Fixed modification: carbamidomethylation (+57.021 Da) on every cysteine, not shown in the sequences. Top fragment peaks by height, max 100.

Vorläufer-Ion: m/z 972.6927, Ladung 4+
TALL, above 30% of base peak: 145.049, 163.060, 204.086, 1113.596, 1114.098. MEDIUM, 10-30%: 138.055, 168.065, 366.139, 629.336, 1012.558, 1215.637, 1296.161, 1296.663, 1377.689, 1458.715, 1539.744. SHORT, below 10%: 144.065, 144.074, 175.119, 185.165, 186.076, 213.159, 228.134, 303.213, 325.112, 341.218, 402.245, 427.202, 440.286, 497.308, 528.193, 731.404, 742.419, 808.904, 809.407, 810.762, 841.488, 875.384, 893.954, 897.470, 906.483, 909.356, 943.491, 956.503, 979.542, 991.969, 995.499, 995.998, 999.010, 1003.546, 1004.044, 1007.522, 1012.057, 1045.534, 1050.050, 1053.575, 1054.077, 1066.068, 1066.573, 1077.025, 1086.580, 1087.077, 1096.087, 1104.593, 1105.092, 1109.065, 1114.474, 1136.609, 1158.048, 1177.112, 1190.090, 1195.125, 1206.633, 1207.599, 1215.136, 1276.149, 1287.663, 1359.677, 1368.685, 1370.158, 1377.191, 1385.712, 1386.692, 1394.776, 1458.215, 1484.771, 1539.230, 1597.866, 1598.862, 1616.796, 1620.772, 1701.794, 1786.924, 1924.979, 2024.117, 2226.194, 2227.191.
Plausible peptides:
- LVQVGIYN(+1864.63)GTHVIPNDRK (prob. 0.90)
Modified residues: an N-glycan of composition HexNAc2Hex9 on N8
Formula: C160H263N29O81
Error: +1.7 ppm
Backbone bonds with an ion: 9 of 17
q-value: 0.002
From protein: Glutamate receptor ionotropic, NMDA 1 (Grin1, P35438)
Residues: 361-378
Measured neutral mass: 3886.742 Da
Order taken from the database: L1-V2, I6-N8, G9-H11, P14-D16, R17-K18
Ion assignments: 303.213 [y2], 629.336 [y5], 742.419 [y6], 841.488 [y7], 1136.609 [y10], 213.159 [b2], 341.218 [b3], 440.286 [b4], 497.308 [b5], 1394.776 [b13], 897.470 [y16-NH3++], 185.165 [a2], 138.055 [HexNAc fragment oxonium], 144.065 [HexNAc fragment oxonium], 168.065 [HexNAc-2H2O oxonium], 186.076 [HexNAc-H2O oxonium], 204.086 [HexNAc oxonium], 366.139 [HexHexNAc oxonium], 528.193 [Hex2HexNAc oxonium], 1012.057 [Y0++], 1113.596 [Y1++], 1215.136 [Y2++], 1296.161 [Y3++], 1377.191 [Y4++], 1458.215 [Y5++], 2226.194 [Y1], 1012.558 [Y0++ 13C], 1114.098 [Y1++ 13C], 1215.637 [Y2++ 13C], 1296.663 [Y3++ 13C], 1377.689 [Y4++ 13C], 1458.715 [Y5++ 13C], 2227.191 [Y1 13C]

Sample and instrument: Sample from Mus musculus. GFP nanobody immunoisolation; DTT reduction, IAA alkylation, TCA/acetone precipitation, trypsin/LysC digestion, HLB desalting; 20% of peptides analysed by nano-LC-MS/MS on a Q Exactive Plus with an 85 min gradient. Recorded for this sample: genotype: PSD95-GFP knock-in, Cre in vGAT inhibitory neurons; neuron type: inhibitory; extract: GFP nanobody pull-down of PSD95 complexes. Digested with trypsin. The peptide ions were fragmented by HCD.